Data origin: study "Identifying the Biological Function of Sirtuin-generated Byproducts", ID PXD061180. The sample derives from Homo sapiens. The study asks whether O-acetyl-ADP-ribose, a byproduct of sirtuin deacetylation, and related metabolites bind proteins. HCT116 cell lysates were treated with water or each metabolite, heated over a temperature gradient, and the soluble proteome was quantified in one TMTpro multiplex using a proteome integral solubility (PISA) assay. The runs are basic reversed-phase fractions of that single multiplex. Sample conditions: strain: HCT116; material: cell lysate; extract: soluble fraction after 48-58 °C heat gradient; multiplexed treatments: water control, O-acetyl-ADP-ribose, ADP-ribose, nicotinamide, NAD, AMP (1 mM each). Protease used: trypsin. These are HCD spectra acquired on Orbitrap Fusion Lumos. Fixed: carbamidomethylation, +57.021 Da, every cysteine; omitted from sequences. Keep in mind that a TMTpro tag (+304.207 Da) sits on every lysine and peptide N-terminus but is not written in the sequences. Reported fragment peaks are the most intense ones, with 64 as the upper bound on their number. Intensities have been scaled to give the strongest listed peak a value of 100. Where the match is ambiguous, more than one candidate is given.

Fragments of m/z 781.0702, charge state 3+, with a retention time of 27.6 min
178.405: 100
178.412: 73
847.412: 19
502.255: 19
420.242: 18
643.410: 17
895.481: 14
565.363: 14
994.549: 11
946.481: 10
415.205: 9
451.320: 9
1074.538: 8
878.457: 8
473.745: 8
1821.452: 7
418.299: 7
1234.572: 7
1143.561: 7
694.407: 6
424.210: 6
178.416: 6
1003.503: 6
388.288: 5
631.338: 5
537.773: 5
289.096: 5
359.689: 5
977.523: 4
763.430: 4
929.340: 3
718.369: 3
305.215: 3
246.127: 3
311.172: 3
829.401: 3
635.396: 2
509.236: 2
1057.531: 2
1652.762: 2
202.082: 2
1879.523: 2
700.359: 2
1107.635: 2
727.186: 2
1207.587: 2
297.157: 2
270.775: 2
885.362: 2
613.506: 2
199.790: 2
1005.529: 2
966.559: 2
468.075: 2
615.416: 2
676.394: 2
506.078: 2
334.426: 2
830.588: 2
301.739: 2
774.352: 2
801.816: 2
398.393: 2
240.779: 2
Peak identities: 451.320 is y1, 565.363 is y2, 694.407 is y3, 895.481 is y5, 994.549 is y6, 1107.635 is y7, 420.242 is b1, 631.338 is b3, 718.369 is b4, 847.412 is b5, 946.481 is b6, 1003.503 is b7, 1074.538 is b8, 1234.572 is b9, 676.394 is y3-H2O, 763.430 is y4-H2O, 878.457 is y5-NH3, 977.523 is y6-NH3, 700.359 is b4-H2O, 829.401 is b5-H2O, 289.096 is internal GAC, 305.215 is intact tag
Best match: DPNSQ[Deamidated]VGACIVNSENK [almost certain, 99%]
Modified residues: deamidation on Q5
Monoisotopic mass: 2340.1877 Da
Error: +0.5 ppm
Share of listed intensity explained: 33%
From protein: Deoxycytidylate deaminase (DCTD, P32321)
Residues: 32-47
Protein's organism: Homo sapiens
Neutral mass: 2340.189 Da
Order not shown by the fragments: P2-N3, N12-S13